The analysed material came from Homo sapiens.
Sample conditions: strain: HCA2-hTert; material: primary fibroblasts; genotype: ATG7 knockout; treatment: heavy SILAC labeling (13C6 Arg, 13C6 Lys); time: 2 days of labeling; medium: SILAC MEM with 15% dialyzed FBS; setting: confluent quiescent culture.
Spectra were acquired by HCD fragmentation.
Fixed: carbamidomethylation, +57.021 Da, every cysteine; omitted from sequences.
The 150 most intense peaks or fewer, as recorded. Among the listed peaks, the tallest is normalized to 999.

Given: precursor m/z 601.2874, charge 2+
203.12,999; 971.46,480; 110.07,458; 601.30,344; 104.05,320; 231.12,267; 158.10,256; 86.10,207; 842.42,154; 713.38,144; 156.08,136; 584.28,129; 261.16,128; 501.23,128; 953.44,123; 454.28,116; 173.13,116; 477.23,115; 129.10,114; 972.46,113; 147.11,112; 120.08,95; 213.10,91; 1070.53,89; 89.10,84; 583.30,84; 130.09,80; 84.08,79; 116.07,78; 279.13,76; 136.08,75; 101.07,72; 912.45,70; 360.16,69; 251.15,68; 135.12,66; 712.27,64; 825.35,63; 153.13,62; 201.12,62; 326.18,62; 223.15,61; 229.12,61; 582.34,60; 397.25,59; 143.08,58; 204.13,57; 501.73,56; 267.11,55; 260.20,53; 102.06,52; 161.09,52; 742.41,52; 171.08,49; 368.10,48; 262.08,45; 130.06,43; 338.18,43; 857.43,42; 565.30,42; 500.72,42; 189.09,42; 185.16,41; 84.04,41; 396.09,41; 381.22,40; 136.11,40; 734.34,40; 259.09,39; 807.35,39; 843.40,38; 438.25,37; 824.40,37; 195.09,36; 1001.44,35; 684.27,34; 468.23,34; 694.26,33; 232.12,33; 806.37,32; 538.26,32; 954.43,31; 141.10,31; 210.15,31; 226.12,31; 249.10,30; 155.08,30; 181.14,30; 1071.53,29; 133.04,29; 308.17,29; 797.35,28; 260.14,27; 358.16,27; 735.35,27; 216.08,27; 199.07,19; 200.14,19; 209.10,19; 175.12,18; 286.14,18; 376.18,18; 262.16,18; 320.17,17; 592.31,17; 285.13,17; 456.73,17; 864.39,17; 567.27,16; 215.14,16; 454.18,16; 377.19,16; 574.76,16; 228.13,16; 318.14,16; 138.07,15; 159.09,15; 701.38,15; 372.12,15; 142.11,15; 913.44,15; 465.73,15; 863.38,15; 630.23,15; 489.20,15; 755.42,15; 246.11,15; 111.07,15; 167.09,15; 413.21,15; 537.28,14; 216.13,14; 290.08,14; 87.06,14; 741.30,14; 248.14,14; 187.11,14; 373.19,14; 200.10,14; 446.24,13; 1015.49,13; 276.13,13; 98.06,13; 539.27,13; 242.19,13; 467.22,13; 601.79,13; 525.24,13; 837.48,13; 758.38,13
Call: MVEEMQGHLK
Confidence: 0.99
PTMs: none
Precursor mass error: -2.4 ppm
Share of listed intensity explained: 53%
Assigned peaks: 84.04 is imm E-18; 84.08 is imm K-17; 86.10 is imm L/I; 101.07 is imm Q; 102.06 is imm E; 104.05 is imm M; 110.07 is imm H; 111.07 is imm H isotope; 129.10 is y1-18; 130.09 is y1-17; 147.11 is y1; 167.09 is internal-GH-28; 195.09 is internal-GH; 201.12 is internal-VE-28; 203.12 is a2; 223.15 is internal-HL-28; 229.12 is internal-VE; 231.12 is b2; 232.12 is b2 isotope; 242.19 is y2-18; 251.15 is internal-HL; 259.09 is internal-EE; 260.20 is y2; 308.17 is internal-GHL; 360.16 is b3; 397.25 is y3; 454.18 is internal-MQGH; 454.28 is y4; 477.23 is y8-18^2+; 489.20 is b4; 565.30 is y5-17; 582.34 is y5; 713.38 is y6; 824.40 is y7-18; 842.42 is y7; 953.44 is y8-18; 954.43 is y8-17; 971.46 is y8; 972.46 is y8 isotope; 1070.53 is y9; 1071.53 is y9 isotope